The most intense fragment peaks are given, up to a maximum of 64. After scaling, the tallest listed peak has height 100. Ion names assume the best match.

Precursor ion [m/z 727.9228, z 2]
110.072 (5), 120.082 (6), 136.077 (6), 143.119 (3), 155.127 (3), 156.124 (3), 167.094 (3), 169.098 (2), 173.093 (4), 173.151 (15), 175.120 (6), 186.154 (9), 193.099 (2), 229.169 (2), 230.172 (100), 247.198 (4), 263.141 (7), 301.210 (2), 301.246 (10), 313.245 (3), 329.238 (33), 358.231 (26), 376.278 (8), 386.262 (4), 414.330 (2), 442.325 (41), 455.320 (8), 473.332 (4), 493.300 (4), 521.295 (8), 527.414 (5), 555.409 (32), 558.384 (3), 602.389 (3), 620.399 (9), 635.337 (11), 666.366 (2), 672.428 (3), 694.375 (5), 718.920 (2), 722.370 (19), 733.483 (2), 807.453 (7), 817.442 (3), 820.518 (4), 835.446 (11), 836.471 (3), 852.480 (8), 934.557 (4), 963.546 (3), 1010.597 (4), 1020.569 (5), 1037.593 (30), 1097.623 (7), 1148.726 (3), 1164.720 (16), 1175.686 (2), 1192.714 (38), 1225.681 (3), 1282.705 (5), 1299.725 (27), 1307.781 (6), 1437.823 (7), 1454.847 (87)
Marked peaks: 263.141 y2 +PF, 620.399 y3 +K[TMT6plex], 733.483 y4 +I, 820.518 y5 +S, 934.557 y6 +N, 1097.623 y7 +Y, 358.231 b1 +[TMT6plex]-Q, 521.295 b2 +Y, 635.337 b3 +N, 722.370 b4 +S, 835.446 b5 +I, 1192.714 b6 +K[TMT6plex], 602.389 y3-H2O, 817.442 b5-H2O, 1175.686 b6-NH3, 493.300 a2, 694.375 a4, 807.453 a5, 1164.720 a6, 718.920 precursor-H2O++, 1454.847 precursor, 558.384 internal SIK[TMT6plex], 672.428 internal NSIK[TMT6plex], 120.082 imm(F), 136.077 imm(Y), 230.172 whole tag
Sequences that fit:
- [TMT6plex]-QYNSIK[TMT6plex]PF: 99%
Precursor mass error: -1.7 ppm
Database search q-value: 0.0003
Source protein: Succinate dehydrogenase iron-sulfur subunit (sdhB, Q0K8G0)
Residues: 109-116

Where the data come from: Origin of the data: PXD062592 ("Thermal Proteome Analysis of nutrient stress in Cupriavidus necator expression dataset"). Origin (species): Cupriavidus necator H16. Experimental condition: strain: H16; material: cells. Proteolysis: trypsin. Mass spectrometer: Q Exactive. Peaks come from MaxQuant's processed lists, in which most multiply charged fragments are given as 1+.